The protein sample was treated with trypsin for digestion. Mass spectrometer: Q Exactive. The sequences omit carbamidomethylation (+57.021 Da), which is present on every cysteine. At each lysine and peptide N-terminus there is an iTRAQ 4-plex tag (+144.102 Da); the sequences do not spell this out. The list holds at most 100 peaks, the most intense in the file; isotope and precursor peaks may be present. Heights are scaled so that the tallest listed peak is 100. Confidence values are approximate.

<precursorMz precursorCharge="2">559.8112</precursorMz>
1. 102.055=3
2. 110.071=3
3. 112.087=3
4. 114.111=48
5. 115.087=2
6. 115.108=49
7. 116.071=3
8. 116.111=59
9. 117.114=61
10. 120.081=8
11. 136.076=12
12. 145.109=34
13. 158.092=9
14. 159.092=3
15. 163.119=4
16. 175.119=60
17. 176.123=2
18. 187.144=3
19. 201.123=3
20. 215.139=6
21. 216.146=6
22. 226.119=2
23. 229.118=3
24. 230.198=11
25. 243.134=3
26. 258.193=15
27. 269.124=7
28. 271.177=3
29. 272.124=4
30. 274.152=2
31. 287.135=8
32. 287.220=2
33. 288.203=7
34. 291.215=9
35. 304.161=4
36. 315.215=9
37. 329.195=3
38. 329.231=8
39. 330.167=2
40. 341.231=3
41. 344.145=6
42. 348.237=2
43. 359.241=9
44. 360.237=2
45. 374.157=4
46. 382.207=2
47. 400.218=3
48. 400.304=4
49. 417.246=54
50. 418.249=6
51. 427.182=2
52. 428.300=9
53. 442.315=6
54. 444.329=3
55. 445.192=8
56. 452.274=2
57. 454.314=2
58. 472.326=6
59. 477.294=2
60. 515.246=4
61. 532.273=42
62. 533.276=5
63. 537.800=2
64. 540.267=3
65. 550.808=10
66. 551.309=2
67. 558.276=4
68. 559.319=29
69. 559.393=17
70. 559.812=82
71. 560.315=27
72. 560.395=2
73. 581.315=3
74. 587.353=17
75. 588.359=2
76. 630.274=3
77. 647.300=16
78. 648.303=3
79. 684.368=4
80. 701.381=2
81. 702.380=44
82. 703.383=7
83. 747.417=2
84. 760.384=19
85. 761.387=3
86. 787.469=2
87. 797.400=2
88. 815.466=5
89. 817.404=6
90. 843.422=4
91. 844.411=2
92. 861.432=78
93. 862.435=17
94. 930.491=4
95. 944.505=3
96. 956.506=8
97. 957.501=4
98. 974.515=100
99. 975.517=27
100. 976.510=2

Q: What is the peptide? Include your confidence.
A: LTLDDIER [99%]

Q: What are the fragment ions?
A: parent++ at 559.812; y(7) at 861.432; reporter at 117.114; y(1) at 175.119; reporter at 116.111; y(3) at 417.246; reporter at 115.108; reporter at 114.111; b(5) at 702.380; y(4) at 532.273; tag ion at 145.109; parent++ 13C at 560.315; y(6) at 760.384; b(4) at 587.353; y(7) 13C at 862.435; y(5) at 647.300; b(1) at 258.193; a(1) at 230.198; parent-H2O++ at 550.808; b(2) at 359.241; y(1)-NH3 at 158.092; y(2)-NH3 at 287.135; internal TLDD at 445.192; b(5) 13C at 703.383; internal LDD at 344.145; internal TL at 215.139; b(3) at 472.326; y(3) 13C at 418.249; b(6) at 815.466; y(4) 13C at 533.276; y(2) at 304.161; y(4)-NH3 at 515.246; b(5)-H2O at 684.368; y(7)-H2O at 843.422; y(6) 13C at 761.387; a(3) at 444.329; y(3)-NH3 at 400.218; y(5)-NH3 at 630.274; immonium E at 102.055; internal TL-CO at 187.144; b(2)-H2O at 341.231; internal LD-CO at 201.123; y(5) 13C at 648.303; internal IE at 243.134; immonium R-NH3 at 112.087; b(7) at 944.505; internal LD at 229.118; b(4) 13C at 588.359; parent-H2O++ 13C at 551.309; y(1) 13C at 176.123; b(3)-H2O at 454.314; internal TLD at 330.167; y(7)-NH3 at 844.411; a(6) at 787.469

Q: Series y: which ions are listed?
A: y1, y2, y3, y4, y5, y6 and y7.

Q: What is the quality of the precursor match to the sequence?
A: Theoretical m/z = 559.8123, thus error = -2.0 ppm.